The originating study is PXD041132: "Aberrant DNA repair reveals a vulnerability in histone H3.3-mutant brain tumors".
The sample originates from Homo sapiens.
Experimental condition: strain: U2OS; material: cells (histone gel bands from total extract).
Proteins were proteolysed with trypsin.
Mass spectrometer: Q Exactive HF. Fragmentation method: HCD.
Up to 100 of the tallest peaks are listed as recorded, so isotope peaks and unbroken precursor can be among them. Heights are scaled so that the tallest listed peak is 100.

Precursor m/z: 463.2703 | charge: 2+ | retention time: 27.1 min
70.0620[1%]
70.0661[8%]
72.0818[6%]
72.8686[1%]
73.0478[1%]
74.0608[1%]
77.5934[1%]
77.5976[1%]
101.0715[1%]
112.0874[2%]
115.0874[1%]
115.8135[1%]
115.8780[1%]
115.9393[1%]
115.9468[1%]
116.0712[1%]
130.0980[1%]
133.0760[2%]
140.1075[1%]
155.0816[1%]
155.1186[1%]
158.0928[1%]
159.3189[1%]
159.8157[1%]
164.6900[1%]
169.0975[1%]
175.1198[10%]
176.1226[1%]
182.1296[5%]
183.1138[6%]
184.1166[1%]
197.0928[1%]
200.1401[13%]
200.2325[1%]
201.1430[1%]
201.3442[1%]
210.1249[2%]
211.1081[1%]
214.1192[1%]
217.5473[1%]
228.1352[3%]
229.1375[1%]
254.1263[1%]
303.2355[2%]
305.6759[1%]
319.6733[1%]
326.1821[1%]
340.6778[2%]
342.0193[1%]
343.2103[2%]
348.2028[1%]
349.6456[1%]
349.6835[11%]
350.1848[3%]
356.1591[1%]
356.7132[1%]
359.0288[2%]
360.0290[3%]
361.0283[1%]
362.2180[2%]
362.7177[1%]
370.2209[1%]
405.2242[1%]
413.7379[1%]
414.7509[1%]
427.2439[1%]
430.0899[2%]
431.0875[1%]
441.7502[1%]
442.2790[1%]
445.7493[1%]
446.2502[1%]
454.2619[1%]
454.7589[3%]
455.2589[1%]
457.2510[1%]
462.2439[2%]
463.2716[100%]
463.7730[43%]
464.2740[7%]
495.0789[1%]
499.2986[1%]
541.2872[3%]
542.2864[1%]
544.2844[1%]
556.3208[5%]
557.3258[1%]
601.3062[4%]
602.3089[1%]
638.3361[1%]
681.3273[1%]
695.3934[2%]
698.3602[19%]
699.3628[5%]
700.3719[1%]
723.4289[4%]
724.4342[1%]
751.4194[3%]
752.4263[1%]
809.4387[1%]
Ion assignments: 175.1198 -> y1; 442.2790 -> y4; 499.2986 -> y5; 556.3208 -> y6; 356.7132 -> y7(2+); 413.7379 -> y8(2+); 214.1192 -> b2; 370.2209 -> b3; 427.2439 -> b4; 541.2872 -> b6; 638.3361 -> b7; 319.6733 -> b7(2+); 751.4194 -> b8; 158.0928 -> y1-17; 695.3934 -> y7-17; 348.2028 -> y7-17(2+); 809.4387 -> y8-17; 405.2242 -> y8-17(2+); 197.0928 -> b2-17; 723.4289 -> a8; 454.2619 -> p-18(2+); 454.7589 -> p-17(2+); 463.2716 -> p(2+); 70.0661 -> imm(P); 72.0818 -> imm(V); 112.0874 -> imm(R-17); 176.1226 -> y1 iso1; 455.2589 -> p-17(2+) iso1; 463.7730 -> p(2+) iso1; 464.2740 -> p(2+) iso2; 542.2864 -> b6 iso1; 557.3258 -> y6 iso1; 724.4342 -> a8 iso1; 752.4263 -> b8 iso1
Interpretation: VNRGGGPIR, probability 99%
PTMs: none; Chemical formula: C38H68N16O11; Precursor error: +0.8 ppm; Share of listed intensity explained: 65%; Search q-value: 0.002; Source protein: THO complex subunit 4 (ALYREF, Q86V81); Species: Homo sapiens; Observed mass: 924.526 Da